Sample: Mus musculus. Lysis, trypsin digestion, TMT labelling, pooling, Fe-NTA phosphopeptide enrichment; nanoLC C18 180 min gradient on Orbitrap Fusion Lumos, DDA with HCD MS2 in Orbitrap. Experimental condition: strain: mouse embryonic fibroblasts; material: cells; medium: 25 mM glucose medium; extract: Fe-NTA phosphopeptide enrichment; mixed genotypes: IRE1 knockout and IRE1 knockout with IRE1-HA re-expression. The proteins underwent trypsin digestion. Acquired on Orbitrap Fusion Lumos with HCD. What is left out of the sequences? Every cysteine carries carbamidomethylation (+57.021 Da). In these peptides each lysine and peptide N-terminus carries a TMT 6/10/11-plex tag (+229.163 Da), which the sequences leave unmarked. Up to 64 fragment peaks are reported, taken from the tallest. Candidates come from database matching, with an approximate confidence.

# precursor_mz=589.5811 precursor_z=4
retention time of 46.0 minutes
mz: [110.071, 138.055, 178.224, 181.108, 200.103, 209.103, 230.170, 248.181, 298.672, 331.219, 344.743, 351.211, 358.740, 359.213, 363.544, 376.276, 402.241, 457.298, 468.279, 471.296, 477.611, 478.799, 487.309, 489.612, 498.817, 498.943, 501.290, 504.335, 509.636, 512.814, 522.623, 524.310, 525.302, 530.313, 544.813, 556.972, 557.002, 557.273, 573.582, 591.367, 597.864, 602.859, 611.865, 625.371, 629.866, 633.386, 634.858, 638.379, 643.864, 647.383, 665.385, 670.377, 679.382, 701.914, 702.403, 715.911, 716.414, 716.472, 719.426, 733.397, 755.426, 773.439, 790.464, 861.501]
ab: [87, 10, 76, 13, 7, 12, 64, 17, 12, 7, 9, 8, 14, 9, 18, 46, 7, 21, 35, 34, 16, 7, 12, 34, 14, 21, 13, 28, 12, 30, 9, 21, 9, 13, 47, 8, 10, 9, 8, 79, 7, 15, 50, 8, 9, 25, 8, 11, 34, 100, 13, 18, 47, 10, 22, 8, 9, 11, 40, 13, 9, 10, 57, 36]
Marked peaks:
y1 +K	376.28
y2 +Q	504.34
y3 +S	591.37
y4 +Q	719.43
y5 +A	790.46
y6 +A	861.50
b1 +E	359.21
b2 +K	716.47
b2++	358.74
b4++ +PQ	471.30
b5++ +M[Oxidation]	544.81
b7++ +PT	643.86
b8++ +A	679.38
b9+++ +H	498.94
b10+++ +A	522.62
y2-NH3	487.31
y4-NH3	702.40
y4-H2O++	351.21
y5-NH3	773.44
b7-H2O++	634.86
b8-H2O++	670.38
a1	331.22
p-CH4SO++++	573.58
int(AH-CO)	181.11
int(AQ)	200.10
int(AH)	209.10
imm. H	110.07
intact tag	230.17
Suggested sequence: EKPQM[Oxidation]PTAHAAQSQK
Est. probability: 99%
Elemental formula: C93[13C]12H174N25[15N]3O30S
Calculated monoisotopic mass: 2354.2985 Da
Error: -1.4 ppm
Matched intensity: 53%
Bond coverage: 12 of 14
Taxon: Mus musculus
Precursor neutral mass: 2354.295 Da
Order not shown by the fragments: P3-Q4, P6-T7